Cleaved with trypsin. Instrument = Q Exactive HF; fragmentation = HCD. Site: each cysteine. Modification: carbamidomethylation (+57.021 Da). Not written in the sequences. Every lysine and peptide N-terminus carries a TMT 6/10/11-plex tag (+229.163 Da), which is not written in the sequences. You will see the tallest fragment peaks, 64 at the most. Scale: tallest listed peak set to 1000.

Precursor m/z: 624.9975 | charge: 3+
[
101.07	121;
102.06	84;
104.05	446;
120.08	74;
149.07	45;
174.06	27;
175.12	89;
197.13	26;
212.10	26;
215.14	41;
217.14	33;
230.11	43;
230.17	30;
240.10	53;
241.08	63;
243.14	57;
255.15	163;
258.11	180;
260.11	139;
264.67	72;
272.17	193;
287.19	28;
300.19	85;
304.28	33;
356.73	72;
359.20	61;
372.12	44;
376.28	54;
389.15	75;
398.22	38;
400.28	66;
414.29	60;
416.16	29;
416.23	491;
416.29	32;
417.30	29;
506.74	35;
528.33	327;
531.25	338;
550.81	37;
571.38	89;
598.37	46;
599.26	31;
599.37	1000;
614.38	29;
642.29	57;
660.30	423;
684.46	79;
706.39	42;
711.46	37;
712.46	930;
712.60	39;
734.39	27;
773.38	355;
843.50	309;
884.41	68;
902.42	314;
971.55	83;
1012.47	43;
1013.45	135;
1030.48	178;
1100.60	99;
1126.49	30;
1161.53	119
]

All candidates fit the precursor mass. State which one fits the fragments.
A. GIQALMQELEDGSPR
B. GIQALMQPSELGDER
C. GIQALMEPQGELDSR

A fits best.

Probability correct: 99%
Interpreted peaks: imm(Q) = 101.07; imm(E) = 102.06; imm(M) = 104.05; y1 = 175.12; int EL-CO = 215.14; int QE-CO = 230.11; whole tag = 230.17; int QE-H2O = 240.10; int EL = 243.14; y2-NH3 = 255.15; int QE = 258.11; int MQ = 260.11; y2 = 272.17; b1 = 287.19; y3 = 359.20; int MQE = 389.15; y4-H2O = 398.22; b2 = 400.28; y4 = 416.23; y9-H2O^2 = 506.74; b3 = 528.33; y5 = 531.25; a4 = 571.38; b4 = 599.37; y6-H2O = 642.29; y6 = 660.30; a5 = 684.46; b5 = 712.46; y7 = 773.38; b6 = 843.50; y8-H2O = 884.41; y8 = 902.42; b7 = 971.55; y9-H2O = 1012.47; y9-NH3 = 1013.45; y9 = 1030.48; b8 = 1100.60; y10 = 1161.53